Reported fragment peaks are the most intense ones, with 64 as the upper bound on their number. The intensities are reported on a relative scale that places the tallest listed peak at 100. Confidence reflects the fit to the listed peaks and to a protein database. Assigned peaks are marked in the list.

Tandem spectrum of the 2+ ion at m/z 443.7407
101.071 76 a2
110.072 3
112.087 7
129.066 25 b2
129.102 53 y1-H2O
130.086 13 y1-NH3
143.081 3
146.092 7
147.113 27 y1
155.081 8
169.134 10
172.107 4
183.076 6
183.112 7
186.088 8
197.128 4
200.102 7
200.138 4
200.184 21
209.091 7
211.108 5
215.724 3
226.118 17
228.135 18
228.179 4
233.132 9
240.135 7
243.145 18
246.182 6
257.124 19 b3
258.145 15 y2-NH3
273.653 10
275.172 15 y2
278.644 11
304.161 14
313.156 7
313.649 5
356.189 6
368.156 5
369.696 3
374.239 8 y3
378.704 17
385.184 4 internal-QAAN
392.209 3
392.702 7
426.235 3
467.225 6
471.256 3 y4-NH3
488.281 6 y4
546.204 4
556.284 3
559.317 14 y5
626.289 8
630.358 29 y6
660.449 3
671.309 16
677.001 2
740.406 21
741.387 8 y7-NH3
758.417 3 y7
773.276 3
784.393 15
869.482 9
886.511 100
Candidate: GAQAANVQK (99%)
Chemical formula: C36H63N13O13
Monoisotopic mass: 885.4668 Da
Precursor mass error: +0.0 ppm
Bonds covered: 7 of 8
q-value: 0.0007
From protein: Cold shock protein CspC (cspC, P39158)
Location: 57-65
Protein's organism: Bacillus subtilis
Residues whose order the peaks leave open: G1-A2

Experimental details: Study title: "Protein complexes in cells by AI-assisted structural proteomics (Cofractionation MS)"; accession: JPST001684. The sample derives from Bacillus subtilis subsp. subtilis str. 168. Sample conditions: strain: 168. Proteins were proteolysed with trypsin. Acquisition instrument: Q Exactive.